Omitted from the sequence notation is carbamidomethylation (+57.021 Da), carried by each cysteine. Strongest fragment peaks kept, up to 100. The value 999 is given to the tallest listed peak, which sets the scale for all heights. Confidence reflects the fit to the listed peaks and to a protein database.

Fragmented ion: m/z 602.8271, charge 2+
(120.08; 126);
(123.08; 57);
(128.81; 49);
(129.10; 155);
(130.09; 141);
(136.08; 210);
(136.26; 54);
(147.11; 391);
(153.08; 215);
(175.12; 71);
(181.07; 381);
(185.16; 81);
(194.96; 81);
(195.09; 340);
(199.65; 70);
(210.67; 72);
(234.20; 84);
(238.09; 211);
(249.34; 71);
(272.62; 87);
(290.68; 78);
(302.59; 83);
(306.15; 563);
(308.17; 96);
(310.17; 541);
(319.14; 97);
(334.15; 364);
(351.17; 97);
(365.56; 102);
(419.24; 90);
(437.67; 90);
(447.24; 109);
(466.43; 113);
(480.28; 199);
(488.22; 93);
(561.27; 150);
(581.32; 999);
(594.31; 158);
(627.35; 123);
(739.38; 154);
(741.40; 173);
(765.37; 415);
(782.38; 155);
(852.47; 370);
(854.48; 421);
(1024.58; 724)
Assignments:
m/z 147.11: y1 +K
m/z 310.17: y2 +Y
m/z 480.28: y4 +GI
m/z 627.35: y5 +F
m/z 741.40: y6 +N
m/z 854.48: y7 +I
m/z 1024.58: y9 +GL
m/z 181.07: b1 +[Carbamyl]-H
m/z 238.09: b2 +G
m/z 351.17: b3 +L
m/z 782.38: b7
m/z 129.10: y1-18
m/z 130.09: y1-17
m/z 561.27: b5-17
m/z 765.37: b7-17
m/z 153.08: a1
m/z 594.31: parent-17^2
m/z 319.14: int NFG
m/z 120.08: immonium F
m/z 136.08: immonium Y
Interpretation: [Carbamyl]-HGLINFGIYK (near certain)
Modified residues: carbamylation on the N-terminus
Intensity explained: 53%
Source protein: Lysine-specific histone demethylase 1A (KDM1A, O60341)
Taxon: Homo sapiens
Observed mass: 1203.640 Da

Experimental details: The specimen is from Homo sapiens. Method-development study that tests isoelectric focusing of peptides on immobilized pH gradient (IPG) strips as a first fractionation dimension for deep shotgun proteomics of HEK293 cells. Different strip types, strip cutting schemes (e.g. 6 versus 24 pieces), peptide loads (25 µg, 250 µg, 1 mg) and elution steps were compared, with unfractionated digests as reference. Conditions of this sample: run type: fraction series; strain: HEK293; material: cells; fraction: 21. Protease used: trypsin. Note that fragmentation was by HCD.